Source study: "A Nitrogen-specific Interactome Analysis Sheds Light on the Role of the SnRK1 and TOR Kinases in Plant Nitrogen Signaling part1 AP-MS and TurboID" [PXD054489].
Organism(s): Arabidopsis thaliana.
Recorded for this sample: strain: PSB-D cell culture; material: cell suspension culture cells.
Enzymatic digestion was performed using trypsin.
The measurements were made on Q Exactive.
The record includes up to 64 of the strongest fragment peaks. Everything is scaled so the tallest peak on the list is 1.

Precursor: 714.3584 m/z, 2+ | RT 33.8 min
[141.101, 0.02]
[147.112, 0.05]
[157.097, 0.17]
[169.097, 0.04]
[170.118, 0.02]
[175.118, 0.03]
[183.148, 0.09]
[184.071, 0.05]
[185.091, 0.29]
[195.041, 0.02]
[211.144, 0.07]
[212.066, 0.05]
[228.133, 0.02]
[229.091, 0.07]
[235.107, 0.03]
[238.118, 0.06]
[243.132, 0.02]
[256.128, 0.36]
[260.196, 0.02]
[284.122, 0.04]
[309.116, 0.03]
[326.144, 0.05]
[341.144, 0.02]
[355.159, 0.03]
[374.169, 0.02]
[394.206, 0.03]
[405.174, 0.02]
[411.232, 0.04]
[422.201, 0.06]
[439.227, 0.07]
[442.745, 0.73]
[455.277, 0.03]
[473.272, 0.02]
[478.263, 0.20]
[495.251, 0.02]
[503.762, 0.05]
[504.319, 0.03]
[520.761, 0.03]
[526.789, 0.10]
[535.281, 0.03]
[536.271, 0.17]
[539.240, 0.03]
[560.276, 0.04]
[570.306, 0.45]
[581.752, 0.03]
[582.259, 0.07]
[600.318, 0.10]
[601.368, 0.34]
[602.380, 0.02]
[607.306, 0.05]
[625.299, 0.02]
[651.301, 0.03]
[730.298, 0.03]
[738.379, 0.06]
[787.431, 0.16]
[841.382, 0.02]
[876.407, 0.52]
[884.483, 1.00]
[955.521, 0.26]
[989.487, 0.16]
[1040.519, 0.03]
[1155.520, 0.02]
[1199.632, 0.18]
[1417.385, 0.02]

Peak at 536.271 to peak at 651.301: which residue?
A gap of 115.030 fits aspartate (D), residue mass 115.027.

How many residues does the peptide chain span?
12 residues.

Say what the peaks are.
147.112 = y1 | 536.271 = y4 | 651.301 = y5 | 876.407 = y7 | 495.251 = y8(2+) | 1199.632 = y10 | 600.318 = y10(2+) | 229.091 = b2 | 326.144 = b3 | 439.227 = b4 | 989.487 = b9 | 212.066 = b2-17 | 309.116 = b3-17 | 422.201 = b4-17 | 535.281 = b5-17 | 411.232 = a4 | 341.144 = int(PQD) | 730.298 = int(PQDPYE)

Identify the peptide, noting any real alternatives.
NNPILPQDPYEK (confident)

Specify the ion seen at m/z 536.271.
That's y4 at m/z 536.271, in other words the last 4 residues (PYEK), charge 1+.

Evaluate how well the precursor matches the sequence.
Error in ppm: -4.9 (calculated m/z 714.3619).

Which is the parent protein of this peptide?
Glutathione S-transferase U4 (GSTU4, Q9ZW27), residues 83 to 94; the same sequence is also encoded elsewhere (other genes: 2).